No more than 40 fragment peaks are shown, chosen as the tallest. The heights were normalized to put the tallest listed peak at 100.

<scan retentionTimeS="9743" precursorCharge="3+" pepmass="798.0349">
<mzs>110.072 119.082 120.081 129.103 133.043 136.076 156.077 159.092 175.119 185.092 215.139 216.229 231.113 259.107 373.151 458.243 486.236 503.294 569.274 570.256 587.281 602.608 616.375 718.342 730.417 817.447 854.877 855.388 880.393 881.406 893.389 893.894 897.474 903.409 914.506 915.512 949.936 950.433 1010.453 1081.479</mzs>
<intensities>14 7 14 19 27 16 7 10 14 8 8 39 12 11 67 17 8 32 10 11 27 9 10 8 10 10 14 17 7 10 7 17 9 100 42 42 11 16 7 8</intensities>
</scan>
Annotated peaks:
y1 +R	175.119
y5	718.342
y6 +Y	881.406
y7 +E	1010.453
y8 +A	1081.479
y13++	854.877
y14++ +P	903.409
b2 +[Gln->pyro-Glu]-QF	259.107
b3 +N	373.151
b4 +L	486.236
b5 +T	587.281
b5-H2O	569.274
b5-NH3	570.256
a2	231.113
a4	458.243
internal LT	215.139
H immonium	110.072
F immonium	120.081
C(cam) immonium	133.043
Y immonium	136.076
Top hit: [Gln->pyro-Glu]-QFNLTPPIC[Carbamidomethyl]EQAEYHMFQR - very strong, 99%
Mods: cyclisation to pyroglutamate on the N-terminus and carbamidomethylation on C9
Formula: C107H154N28O31S2
Mass error: +2.2 ppm
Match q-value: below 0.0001
Protein's organism: Homo sapiens
Measured neutral mass: 2391.083 Da
Another precursor seems to contribute: SKDYEFM[Oxidation]WNPHLGYILTC[Carbamidomethyl]PSNLGTGLR (4+, m/z 797.14): y5 503.294, y6 616.375, y7 730.417, y8 817.447, y9 914.506

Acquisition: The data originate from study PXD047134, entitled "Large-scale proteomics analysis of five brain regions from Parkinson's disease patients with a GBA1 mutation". Sample: Homo sapiens. Non-targeted proteomics of post-mortem brain tissue from Parkinson's disease patients with a GBA1 mutation, idiopathic Parkinson's disease patients and matched controls. The study asks how protein levels and pathways differ between these groups across five brain regions. Conditions of this sample: material: brain tissue; clinical group: idiopathic Parkinson's disease. Digestion: trypsin. Spectra were recorded on Q Exactive HF using HCD fragmentation.